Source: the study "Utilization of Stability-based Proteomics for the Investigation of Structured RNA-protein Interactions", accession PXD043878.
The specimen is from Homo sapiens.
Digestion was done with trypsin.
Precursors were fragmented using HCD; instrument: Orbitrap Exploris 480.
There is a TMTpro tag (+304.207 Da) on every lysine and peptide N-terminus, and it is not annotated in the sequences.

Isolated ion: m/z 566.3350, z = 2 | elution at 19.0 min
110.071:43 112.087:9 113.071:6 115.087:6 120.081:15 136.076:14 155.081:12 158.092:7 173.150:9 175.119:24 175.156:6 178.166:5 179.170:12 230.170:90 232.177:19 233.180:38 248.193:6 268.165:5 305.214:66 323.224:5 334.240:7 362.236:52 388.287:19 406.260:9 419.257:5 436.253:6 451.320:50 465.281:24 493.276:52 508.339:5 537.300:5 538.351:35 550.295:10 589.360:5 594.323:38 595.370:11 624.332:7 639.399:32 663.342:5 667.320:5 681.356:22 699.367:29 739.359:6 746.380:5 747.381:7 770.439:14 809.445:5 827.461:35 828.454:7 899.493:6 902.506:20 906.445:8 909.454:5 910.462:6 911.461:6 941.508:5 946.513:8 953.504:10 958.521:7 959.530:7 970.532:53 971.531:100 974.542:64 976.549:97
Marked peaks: Imm-H (110.071); Imm-R-NH3 (112.087); y1-NH3 (158.092); y1 (175.119); intact tag (305.214); a1 (334.240); b1 (362.236); a2 (465.281); b2 (493.276); y5 (639.399); y6 (770.439)
Top hit: GMHTIIR - 75%
Measured neutral mass: 1130.655 Da